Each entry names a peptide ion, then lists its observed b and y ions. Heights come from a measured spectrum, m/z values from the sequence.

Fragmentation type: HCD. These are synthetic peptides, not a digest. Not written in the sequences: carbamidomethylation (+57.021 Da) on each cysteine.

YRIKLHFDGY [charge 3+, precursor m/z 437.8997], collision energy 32
182.081 100 y(1)
239.103 16 y(2)
320.172 15 b(2)
337.721 2 b(5) 2+
406.250 64 b(6) 2+
433.256 5 b(3)
479.785 25 b(7) 2+
537.298 17 b(8) 2+
561.351 10 b(4)
565.809 73 b(9) 2+
574.814 3 y(9) 2+
674.435 7 b(5)
811.494 7 b(6)

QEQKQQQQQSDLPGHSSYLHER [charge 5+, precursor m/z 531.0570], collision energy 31
175.119 6 y(1)
221.114 6 y(3) 2+
258.108 4 b(2)
277.656 2 y(4) 2+
304.162 6 y(2)
343.502 8 y(8) 3+
362.509 2 y(9) 3+
394.860 46 y(10) 3+
402.704 2 y(6) 2+
432.555 15 y(11) 3+
441.220 16 y(3)
446.220 6 y(7) 2+
449.723 2 b(7) 2+
499.908 8 y(13) 3+
513.752 4 b(8) 2+
514.262 4 b(4)
514.749 21 y(8) 2+
543.260 16 y(9) 2+
554.305 7 y(4)
585.280 2 y(15) 3+
591.786 100 y(10) 2+
621.297 2 b(10) 2+
642.321 6 b(5)
648.328 12 y(11) 2+
678.811 4 b(11) 2+
705.842 7 y(12) 2+
717.368 7 y(5)
735.353 4 b(12) 2+
749.358 13 y(13) 2+
770.379 2 b(6)
804.400 10 y(6)
813.387 2 y(14) 2+
891.432 14 y(7)
1085.512 2 y(9)

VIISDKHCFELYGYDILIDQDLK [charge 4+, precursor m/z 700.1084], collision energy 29
147.113 15 y(1)
213.160 31 b(2)
260.197 15 y(2)
326.244 5 b(3)
366.200 5 y(6) 2+
375.224 7 y(3)
422.742 7 y(7) 2+
503.282 14 y(4)
615.303 7 b(10) 2+
618.309 64 y(5)
671.845 26 b(11) 2+
728.372 7 y(12) 2+
731.393 95 y(6)
753.376 13 b(12) 2+
781.887 11 b(13) 2+
808.403 5 b(20) 3+
844.477 44 y(7)
849.435 14 y(14) 2+
863.419 11 b(14) 2+
884.440 3 b(22) 3+
920.932 100 b(15) 2+
977.474 17 b(16) 2+
1034.016 4 b(17) 2+
1229.598 6 b(10)

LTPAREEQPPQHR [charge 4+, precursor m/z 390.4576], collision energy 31
175.119 26 y(1)
215.139 22 b(2)
269.148 11 y(4) 2+
312.178 12 y(2)
317.675 58 y(5) 2+
416.546 12 y(10) 3+
440.236 14 y(3)
448.897 36 y(11) 3+
537.289 100 y(4)
624.316 19 y(10) 2+
624.323 19 b(11) 2+
634.342 63 y(5)
672.842 7 y(11) 2+

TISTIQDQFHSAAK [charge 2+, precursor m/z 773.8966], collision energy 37
147.113 15 y(1)
215.139 100 b(2)
218.150 15 y(2)
289.187 14 y(3)
302.171 14 b(3)
376.219 39 y(4)
403.219 6 b(4)
513.278 57 y(5)
516.249 3 y(9) 2+
572.791 5 y(10) 2+
586.291 3 b(10) 2+
660.346 26 y(6)
666.831 5 y(12) 2+
788.405 21 y(7)
903.432 40 y(8)
1031.490 38 y(9)
1144.575 21 y(10)
1245.622 10 y(11)
1332.654 43 y(12)

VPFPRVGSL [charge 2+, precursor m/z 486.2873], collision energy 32
132.102 2 y(1)
197.128 9 b(2)
219.134 1 y(2)
276.155 1 y(3)
299.179 1 b(5) 2+
314.692 3 y(6) 2+
344.197 1 b(3)
375.224 1 y(4)
388.227 2 y(7) 2+
436.753 24 y(8) 2+
531.325 2 y(5)
597.351 1 b(5)
628.378 100 y(6)
753.441 1 b(7)
775.446 36 y(7)
840.473 1 b(8)
872.499 21 y(8)

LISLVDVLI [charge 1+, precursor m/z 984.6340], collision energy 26
227.175 6 b(2)
245.186 6 y(2)
314.207 10 b(3)
427.292 16 b(4)
526.360 20 b(5)
558.350 5 y(5)
641.387 60 b(6)
740.455 100 b(7)
853.539 43 b(8)
871.550 15 y(8)

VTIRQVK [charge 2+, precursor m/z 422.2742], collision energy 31
147.113 37 y(1)
201.123 23 b(2)
246.181 7 y(2)
299.687 9 b(5) 2+
322.216 9 y(5) 2+
372.740 55 y(6) 2+
374.240 3 y(3)
470.309 13 b(4)
530.341 22 y(4)
598.367 46 b(5)
643.425 77 y(5)
697.436 33 b(6)
744.473 100 y(6)

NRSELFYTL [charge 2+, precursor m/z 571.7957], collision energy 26
132.102 14 y(1)
233.150 63 y(2)
271.151 1 b(2)
300.659 1 b(5) 2+
374.193 4 b(6) 2+
396.213 5 y(3)
455.725 10 b(7) 2+
487.226 6 b(4)
506.248 20 b(8) 2+
600.310 26 b(5)
747.378 87 b(6)
910.442 100 b(7)
1011.489 25 b(8)

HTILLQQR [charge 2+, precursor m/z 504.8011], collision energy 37
175.119 26 y(1)
239.114 60 b(2)
303.178 8 y(2)
352.198 5 b(3)
431.236 14 y(3)
465.282 8 b(4)
544.320 29 y(4)
578.366 1 b(5)
657.404 62 y(5)
770.488 100 y(6)
871.536 100 y(7)

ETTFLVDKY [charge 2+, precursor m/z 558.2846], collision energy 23
182.081 27 y(1)
231.098 16 b(2)
310.176 17 y(2)
319.181 1 y(5) 2+
332.145 5 b(3)
392.716 7 y(6) 2+
425.203 73 y(3)
443.239 7 y(7) 2+
479.214 4 b(4)
493.763 3 y(8) 2+
524.271 100 y(4)
592.298 7 b(5)
637.356 85 y(5)
691.366 7 b(6)
784.424 35 y(6)
806.393 4 b(7)
885.472 47 y(7)
934.488 6 b(8)
986.519 3 y(8)

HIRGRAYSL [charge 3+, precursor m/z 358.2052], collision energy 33
110.071 100 immonium H
132.102 26 y(1)
204.129 2 b(3) 2+
219.134 10 y(2)
251.150 9 b(2)
305.171 41 y(5) 2+
310.691 25 b(5) 2+
346.209 16 b(6) 2+
407.251 2 b(3)
411.733 55 y(7) 2+
427.741 15 b(7) 2+
464.273 1 b(4)
468.275 34 y(8) 2+
471.257 8 b(8) 2+
666.357 4 y(6)

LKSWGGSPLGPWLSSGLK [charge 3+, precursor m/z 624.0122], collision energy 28
147.113 6 y(1)
242.186 5 b(2)
260.197 1 y(2)
302.687 1 y(6) 2+
317.218 3 y(3)
329.218 1 b(3)
358.690 3 b(7) 2+
395.727 3 y(7) 2+
404.250 7 y(4)
407.216 8 b(8) 2+
444.253 100 y(8) 2+
463.758 4 b(9) 2+
472.764 30 y(9) 2+
491.282 40 y(5)
515.298 2 b(4)
540.795 2 b(11) 2+
572.319 2 b(5)
577.832 18 y(11) 2+
604.366 46 y(6)
621.348 2 y(12) 2+
629.341 2 b(6)
633.835 2 b(12) 2+
678.370 1 y(14) 2+
690.377 1 b(13) 2+
716.373 30 b(7)
790.446 38 y(7)
805.920 2 b(16) 2+
813.425 5 b(8)
814.925 1 y(16) 2+
878.973 2 y(17) 2+
887.499 46 y(8)
926.509 23 b(9)
944.520 57 y(9)
983.531 28 b(10)
1057.604 8 y(10)
1154.657 4 y(11)
1266.663 1 b(12)
1355.732 1 y(14)